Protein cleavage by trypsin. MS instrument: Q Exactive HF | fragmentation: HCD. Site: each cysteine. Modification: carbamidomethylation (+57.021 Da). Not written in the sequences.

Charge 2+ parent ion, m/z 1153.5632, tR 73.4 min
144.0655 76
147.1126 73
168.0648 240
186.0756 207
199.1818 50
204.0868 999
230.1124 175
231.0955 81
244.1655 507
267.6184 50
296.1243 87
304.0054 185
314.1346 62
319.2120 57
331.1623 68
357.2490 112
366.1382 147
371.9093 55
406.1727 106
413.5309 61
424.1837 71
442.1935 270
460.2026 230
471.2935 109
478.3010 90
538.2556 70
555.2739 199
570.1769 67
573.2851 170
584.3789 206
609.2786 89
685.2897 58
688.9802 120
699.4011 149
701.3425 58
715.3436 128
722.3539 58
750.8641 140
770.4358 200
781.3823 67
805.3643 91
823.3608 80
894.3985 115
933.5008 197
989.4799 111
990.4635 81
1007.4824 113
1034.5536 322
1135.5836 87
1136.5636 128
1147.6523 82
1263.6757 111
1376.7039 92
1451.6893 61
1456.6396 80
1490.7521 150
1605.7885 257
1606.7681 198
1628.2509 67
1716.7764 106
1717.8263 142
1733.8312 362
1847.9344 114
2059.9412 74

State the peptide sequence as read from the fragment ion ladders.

The uncharged mass of the precursor at m/z 1153.5632 (2+) is 2305.112 Da.

Reading the y ions from the C-terminus, with water plus a proton (19.018) as the start:
y1 147.1126: +128.0948 = K
y2 244.1655: +97.0529 = P
y3 357.2490: +113.0835 = L/I
y4 471.2935: +114.0445 = N
y5 584.3789: +113.0854 = L/I
y6 699.4011: +115.0222 = D
y7 770.4358: +71.0347 = A
y8 933.5008: +163.0650 = Y
y9 1034.5536: +101.0528 = T
y10 1147.6523: +113.0987 = L/I
y12 1376.7039: +229.0516 = maybe D + N; order not shown
y13 1490.7521: +114.0482 = N
y14 1605.7885: +115.0364 = D
y15 1733.8312: +128.0427 = Q
Difference between MH+ and the last y ion: 572.29 = a stretch of undetermined residues

b ladder (N-terminus first), start = proton (1.007):
b2 231.0955: +230.0882 = maybe E + T; order not shown
b4 460.2026: +229.1071 = maybe Q + T; order not shown
b5 573.2851: +113.0825 = L/I
b6 701.3425: +128.0574 = Q

Partial sequence: [230.0882][229.1071]LQDN[229.0516]LTYADLNLPK. L stands for leucine or isoleucine, which have the same mass.

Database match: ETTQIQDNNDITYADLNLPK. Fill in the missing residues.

Gap 230.0882 -> ET (230.090)
Gap 229.1071 -> TQ (229.106)
Gap 229.0516 -> ND (229.070)
Its calculated mass is 2305.107 Da, and the precursor gives 2305.112.

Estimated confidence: 0.99
Peak labels: 147.1126 = y1+, 230.1124 = internal TQ, 231.0955 = b2+, 244.1655 = y2+, 314.1346 = b3-H2O+, 331.1623 = internal TTQ, 357.2490 = y3+, 442.1935 = b4-H2O+, 460.2026 = b4+, 471.2935 = y4+, 555.2739 = b5-H2O+, 573.2851 = b5+, 584.3789 = y5+, 699.4011 = y6+, 701.3425 = b6+, 770.4358 = y7+, 933.5008 = y8+, 1034.5536 = y9+, 1147.6523 = y10+, 1376.7039 = y12+, 1490.7521 = y13+, 1605.7885 = y14+, 1716.7764 = y15-NH3+, 1733.8312 = y15+